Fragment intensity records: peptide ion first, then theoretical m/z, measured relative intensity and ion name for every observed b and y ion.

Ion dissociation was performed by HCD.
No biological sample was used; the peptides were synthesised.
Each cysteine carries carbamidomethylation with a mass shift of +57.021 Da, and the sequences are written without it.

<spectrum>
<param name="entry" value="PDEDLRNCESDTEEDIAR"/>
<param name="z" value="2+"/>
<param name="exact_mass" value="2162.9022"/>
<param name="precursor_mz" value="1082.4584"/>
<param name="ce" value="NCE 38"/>
<Mz>175.119 213.087 246.156 342.130 359.240 457.157 474.267 570.241 603.310 666.262 726.342 732.352 781.307 797.842 833.400 840.385 854.384 903.342 911.897 948.427 976.419 1000.415 1033.932 1035.459 1129.458 1164.501 1324.532 1331.517 1438.575 1561.607 1805.677</Mz>
<int>35.18 9.53 6.95 6.43 57.08 16.41 11.48 3.07 13.46 3.79 5.78 1.45 1.73 4.03 38.89 1.80 100.00 9.56 9.10 3.39 32.30 1.59 1.55 13.49 5.56 4.10 7.07 18.14 9.19 1.72 1.83</int>
<assignment>"y1+" "b2+" "y2+" "b3+" "y3+" "b4+" "y4+" "b5+" "y5+" "b11++" "b6+" "y6+" "b13++" "y13++" "y7+" "b7+" "y14++" "b15++" "y15++" "y8+" "y16++" "b8+" "y17++" "y9+" "b9+" "y10+" "y11+" "b11+" "y12+" "b13+" "b15+"</assignment>
</spectrum>

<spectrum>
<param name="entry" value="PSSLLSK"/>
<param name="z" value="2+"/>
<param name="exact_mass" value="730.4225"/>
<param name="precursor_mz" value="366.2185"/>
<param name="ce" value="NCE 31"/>
<Mz>147.113 185.092 234.145 272.124 347.229 385.208 460.313 498.292 547.345 634.377</Mz>
<int>28.20 13.24 52.83 13.98 27.69 15.56 6.93 2.81 34.18 100.00</int>
<assignment>"y1+" "b2+" "y2+" "b3+" "y3+" "b4+" "y4+" "b5+" "y5+" "y6+"</assignment>
</spectrum>

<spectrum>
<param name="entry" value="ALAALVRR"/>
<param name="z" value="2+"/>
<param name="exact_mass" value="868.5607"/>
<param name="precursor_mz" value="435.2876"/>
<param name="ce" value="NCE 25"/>
<Mz>175.119 185.128 256.166 272.190 307.708 327.203 331.220 343.227 399.769 430.288 440.287 539.355 543.373 614.410 685.447 695.456</Mz>
<int>100.00 75.39 37.94 3.45 14.60 24.05 8.74 65.72 28.56 23.19 10.68 3.52 16.82 19.89 32.06 49.95</int>
<assignment>"y1+" "b2+" "b3+" "y4++" "y5++" "b4+" "y2+" "y6++" "y7++" "y3+" "b5+" "b6+" "y4+" "y5+" "y6+" "b7+"</assignment>
</spectrum>

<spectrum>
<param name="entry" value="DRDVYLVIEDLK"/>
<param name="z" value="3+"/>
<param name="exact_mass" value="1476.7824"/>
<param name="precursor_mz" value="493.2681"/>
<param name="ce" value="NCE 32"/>
<Mz>147.113 260.197 272.135 309.179 375.224 381.693 387.162 486.231 504.266 617.350 649.294 716.419 762.378 829.503 861.446</Mz>
<int>45.12 53.37 3.67 5.19 20.28 2.69 17.83 41.26 36.33 76.12 100.00 39.21 62.94 6.45 14.88</int>
<assignment>"y1+" "y2+" "b2+" "y5++" "y3+" "b6++" "b3+" "b4+" "y4+" "y5+" "b5+" "y6+" "b6+" "y7+" "b7+"</assignment>
</spectrum>

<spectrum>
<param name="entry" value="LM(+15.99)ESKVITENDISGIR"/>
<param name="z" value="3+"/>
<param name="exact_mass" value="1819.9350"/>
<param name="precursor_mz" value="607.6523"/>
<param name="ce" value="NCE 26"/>
<Mz>175.119 261.127 345.224 387.709 390.169 409.228 432.257 459.752 477.201 502.754 524.273 545.341 581.295 605.296 638.808 660.367 672.878 704.365 716.394 774.410 780.915 817.449 854.433 903.453 918.496 1004.501 1047.539 1117.585 1216.653 1276.609</Mz>
<int>7.90 30.52 17.85 6.35 8.18 6.48 100.00 7.18 7.18 5.45 7.62 49.51 8.93 8.62 47.02 39.75 8.98 28.44 21.37 61.13 78.47 27.69 39.09 28.96 9.42 38.75 6.03 15.54 6.26 10.27</int>
<assignment>"y1+" "b2+" "y3+" "y7++" "b3+" "b7++" "y4+" "b8++" "b4+" "y9++" "b9++" "y5+" "b10++" "b5+" "b11++" "y6+" "y12++" "b6+" "y13++" "y7+" "y14++" "b7+" "y15++" "y8+" "b8+" "y9+" "b9+" "y10+" "y11+" "b11+"</assignment>
</spectrum>

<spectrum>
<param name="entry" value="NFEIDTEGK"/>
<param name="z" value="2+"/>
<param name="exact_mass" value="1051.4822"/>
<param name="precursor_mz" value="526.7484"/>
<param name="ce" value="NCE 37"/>
<Mz>147.113 204.134 262.119 333.177 391.161 434.225 549.251 662.336 791.378 938.447</Mz>
<int>16.50 100.00 35.08 32.62 23.93 73.24 87.60 79.15 58.79 5.62</int>
<assignment>"y1+" "y2+" "b2+" "y3+" "b3+" "y4+" "y5+" "y6+" "y7+" "y8+"</assignment>
</spectrum>

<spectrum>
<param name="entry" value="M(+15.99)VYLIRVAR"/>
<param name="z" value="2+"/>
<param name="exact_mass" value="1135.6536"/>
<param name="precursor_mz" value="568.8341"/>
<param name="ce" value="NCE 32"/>
<Mz>175.119 246.156 247.111 307.708 345.224 364.250 410.174 445.782 495.316 501.326 614.410 727.494 792.444 890.557 962.549</Mz>
<int>100.00 7.09 22.72 5.11 16.99 6.69 21.51 27.10 20.85 7.97 9.99 11.68 4.07 22.73 19.03</int>
<assignment>"y1+" "y2+" "b2+" "y5++" "y3+" "y6++" "b3+" "y7++" "y8++" "y4+" "y5+" "y6+" "b6+" "y7+" "b8+"</assignment>
</spectrum>

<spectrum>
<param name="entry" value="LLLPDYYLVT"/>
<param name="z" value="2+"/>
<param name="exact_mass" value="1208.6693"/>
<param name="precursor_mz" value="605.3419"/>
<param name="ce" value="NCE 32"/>
<Mz>120.066 219.134 227.175 340.259 715.403 878.466 991.550</Mz>
<int>69.58 33.69 100.00 16.05 32.37 99.17 17.18</int>
<assignment>"y1+" "y2+" "b2+" "b3+" "b6+" "b7+" "b8+"</assignment>
</spectrum>

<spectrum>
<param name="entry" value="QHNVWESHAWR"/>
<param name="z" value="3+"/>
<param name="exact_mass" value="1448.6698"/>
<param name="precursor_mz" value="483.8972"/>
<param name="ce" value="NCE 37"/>
<Mz>175.119 266.125 285.151 328.667 333.161 361.198 380.168 393.188 432.235 479.236 486.228 535.762 569.294 656.326 785.369 971.448 1184.560</Mz>
<int>41.85 6.94 41.58 19.12 3.80 29.35 8.20 3.93 100.00 4.24 9.09 1.97 39.45 67.38 49.61 39.84 1.22</int>
<assignment>"y1+" "b2+" "y4++" "y5++" "b5++" "y2+" "b3+" "y6++" "y3+" "b4+" "y7++" "y8++" "y4+" "y5+" "y6+" "y7+" "y9+"</assignment>
</spectrum>